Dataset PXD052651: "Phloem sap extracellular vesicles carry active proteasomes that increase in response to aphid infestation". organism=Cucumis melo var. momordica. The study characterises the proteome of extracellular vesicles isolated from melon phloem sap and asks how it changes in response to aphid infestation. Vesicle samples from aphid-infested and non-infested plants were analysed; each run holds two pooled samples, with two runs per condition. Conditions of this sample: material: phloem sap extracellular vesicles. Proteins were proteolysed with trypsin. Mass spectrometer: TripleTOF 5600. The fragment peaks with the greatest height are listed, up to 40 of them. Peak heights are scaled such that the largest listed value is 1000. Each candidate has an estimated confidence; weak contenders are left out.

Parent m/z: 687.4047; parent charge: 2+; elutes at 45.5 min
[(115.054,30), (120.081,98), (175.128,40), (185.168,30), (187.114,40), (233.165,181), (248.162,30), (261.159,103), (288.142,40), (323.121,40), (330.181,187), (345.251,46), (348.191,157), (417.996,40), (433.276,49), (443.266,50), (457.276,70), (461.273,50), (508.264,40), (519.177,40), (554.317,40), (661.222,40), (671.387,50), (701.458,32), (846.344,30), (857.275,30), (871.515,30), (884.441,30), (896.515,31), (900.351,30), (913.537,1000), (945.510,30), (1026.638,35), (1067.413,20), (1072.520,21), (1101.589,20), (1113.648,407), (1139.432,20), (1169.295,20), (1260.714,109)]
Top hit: IFSLPDLNLLTK
Reliability: 0.99
Not ruled out: none in contention
Modified residues: none
Molecular formula: C65H108N14O18
Monoisotopic mass: 1372.7966 Da
Precursor error: -1.3 ppm
Neutral mass: 1372.795 Da
Assignments:
913.54,y8+
1113.65,y10+
330.18,b3-H2O+
233.17,a2+
348.19,b3+
1260.71,y11+
261.16,b2+
120.08,Imm-F
457.28,y8++
443.27,b4-H2O+
461.27,b4+
1026.64,y9+
701.46,y6+
896.52,y8-NH3+
248.16,y2+